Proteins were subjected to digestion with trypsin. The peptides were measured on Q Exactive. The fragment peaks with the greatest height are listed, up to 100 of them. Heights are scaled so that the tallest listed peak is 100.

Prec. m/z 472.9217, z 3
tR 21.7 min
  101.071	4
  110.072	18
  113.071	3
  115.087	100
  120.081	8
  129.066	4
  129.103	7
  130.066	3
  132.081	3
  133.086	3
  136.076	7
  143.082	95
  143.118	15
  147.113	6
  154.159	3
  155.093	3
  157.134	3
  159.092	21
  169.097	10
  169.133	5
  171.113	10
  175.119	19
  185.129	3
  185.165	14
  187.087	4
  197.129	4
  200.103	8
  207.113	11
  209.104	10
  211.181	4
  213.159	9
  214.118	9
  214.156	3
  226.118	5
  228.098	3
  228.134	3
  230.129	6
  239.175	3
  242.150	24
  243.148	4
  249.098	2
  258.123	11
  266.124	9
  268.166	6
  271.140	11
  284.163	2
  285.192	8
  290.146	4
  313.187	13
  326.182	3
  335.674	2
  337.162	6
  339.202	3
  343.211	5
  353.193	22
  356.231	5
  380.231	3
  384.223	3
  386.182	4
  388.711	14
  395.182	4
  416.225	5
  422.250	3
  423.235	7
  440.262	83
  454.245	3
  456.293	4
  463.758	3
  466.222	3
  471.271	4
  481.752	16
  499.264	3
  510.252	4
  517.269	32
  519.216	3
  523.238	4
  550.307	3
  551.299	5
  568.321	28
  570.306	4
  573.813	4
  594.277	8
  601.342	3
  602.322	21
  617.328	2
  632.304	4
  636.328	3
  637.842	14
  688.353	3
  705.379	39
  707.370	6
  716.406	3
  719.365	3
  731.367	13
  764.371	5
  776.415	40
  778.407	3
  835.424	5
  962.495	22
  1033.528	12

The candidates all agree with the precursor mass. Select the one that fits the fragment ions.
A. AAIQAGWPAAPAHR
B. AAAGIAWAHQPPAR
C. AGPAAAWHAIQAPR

(B)

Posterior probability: 99%
Assignments: 101.071 (Q immonium); 110.072 (H immonium); 115.087 (a2); 129.066 (int(AG)); 143.082 (b2); 143.118 (int(GI-CO)); 157.134 (int(IA-CO)); 159.092 (W immonium); 169.097 (int(PA)); 171.113 (int(GI)); 175.119 (y1); 185.129 (int(IA)); 200.103 (int(AAG)); 209.104 (int(AH)); 214.118 (b3); 226.118 (int(QP)); 230.129 (int(AW-CO)); 242.150 (int(AGI)); 258.123 (int(AW)); 266.124 (int(HQ)); 271.140 (b4); 313.187 (int(AAGI)); 326.182 (y3-NH3); 337.162 (int(AHQ)); 343.211 (y3); 353.193 (y6 2+); 356.231 (a5); 384.223 (b5); 388.711 (y7 2+); 395.182 (int(WAH)); 422.250 (y4-H2O); 423.235 (y4-NH3); 440.262 (y4); 466.222 (int(AWAH)); 481.752 (y8 2+); 517.269 (y9 2+); 523.238 (int(WAHQ)); 568.321 (y5); 573.813 (y10 2+); 602.322 (y11 2+); 637.842 (y12 2+); 688.353 (y6-NH3); 705.379 (y6); 776.415 (y7); 962.495 (y8); 1033.528 (y9)